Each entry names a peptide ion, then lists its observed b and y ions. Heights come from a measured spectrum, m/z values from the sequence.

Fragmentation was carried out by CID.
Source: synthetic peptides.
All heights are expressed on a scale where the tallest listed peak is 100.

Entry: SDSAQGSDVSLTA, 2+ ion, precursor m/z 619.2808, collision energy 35
<pre>
1047.459 / 71% (b11)
1035.495 / 5% (y11)
948.463 / 5% (y10)
934.375 / 16% (b10)
877.426 / 13% (y9)
847.343 / 100% (b9)
749.368 / 45% (y8)
748.274 / 16% (b8)
692.346 / 11% (y7)
633.247 / 24% (b7)
605.314 / 42% (y6)
546.215 / 11% (b6)
490.287 / 18% (y5)
489.194 / 29% (b5)
391.219 / 37% (y4)
361.135 / 11% (b4)
304.187 / 5% (y3)
191.103 / 18% (y2)
</pre>

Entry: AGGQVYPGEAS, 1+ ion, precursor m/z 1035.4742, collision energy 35
<pre>
930.432 / 100% (b10)
907.416 / 3% (y9)
859.394 / 57% (b9)
730.352 / 5% (b8)
722.336 / 3% (y7)
673.330 / 1% (b7)
623.267 / 44% (y6)
576.278 / 21% (b6)
460.204 / 80% (y5)
</pre>

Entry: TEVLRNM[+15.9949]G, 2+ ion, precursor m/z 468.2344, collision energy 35
<pre>
713.394 / 3% (b6)
705.371 / 100% (y6)
606.303 / 48% (y5)
599.351 / 12% (b5)
493.219 / 25% (y4)
443.250 / 9% (b4)
430.718 / 27% (b7 2+)
417.711 / 2% (y7 2+)
353.189 / 13% (y6 2+)
337.118 / 9% (y3)
330.166 / 29% (b3)
231.098 / 66% (b2)
223.075 / 2% (y2)
</pre>

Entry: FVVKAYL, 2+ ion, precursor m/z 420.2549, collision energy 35
<pre>
708.408 / 11% (b6)
692.434 / 3% (y6)
593.366 / 100% (y5)
545.345 / 2% (b5)
494.297 / 6% (y4)
354.708 / 2% (b6 2+)
346.213 / 3% (b3)
295.165 / 2% (y2)
247.652 / 5% (y4 2+)
247.144 / 39% (b2)
132.102 / 3% (y1)
</pre>

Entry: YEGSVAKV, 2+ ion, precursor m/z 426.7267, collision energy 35
<pre>
735.367 / 8% (b7)
689.383 / 7% (y7)
607.272 / 4% (b6)
560.340 / 100% (y6)
536.235 / 2% (b5)
503.319 / 4% (y5)
437.167 / 1% (b4)
416.287 / 5% (y4)
368.187 / 7% (b7 2+)
350.135 / 18% (b3)
317.218 / 6% (y3)
293.113 / 55% (b2)
246.181 / 4% (y2)
</pre>

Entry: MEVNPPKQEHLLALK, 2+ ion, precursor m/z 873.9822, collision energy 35
<pre>
1600.852 / 2% (b14)
1487.767 / 5% (b13)
1486.874 / 2% (y13)
1416.730 / 11% (b12)
1387.806 / 4% (y12)
1303.646 / 7% (b11)
1273.763 / 63% (y11)
1190.562 / 5% (b10)
1176.710 / 20% (y10)
1079.657 / 3% (y9)
1053.503 / 6% (b9)
951.562 / 8% (y8)
924.461 / 4% (b8)
823.504 / 7% (y7)
808.462 / 5% (y14 2+)
800.929 / 31% (b14 2+)
744.387 / 72% (b13 2+)
708.869 / 21% (b12 2+)
694.461 / 23% (y6)
668.307 / 1% (b6)
652.327 / 12% (b11 2+)
637.385 / 100% (y11 2+)
595.785 / 6% (b10 2+)
588.859 / 8% (y10 2+)
571.254 / 2% (b5)
557.402 / 4% (y5)
540.332 / 2% (y9 2+)
527.255 / 1% (b9 2+)
474.202 / 11% (b4)
444.318 / 7% (y4)
360.159 / 7% (b3)
331.234 / 5% (y3)
261.090 / 6% (b2)
260.197 / 1% (y2)
</pre>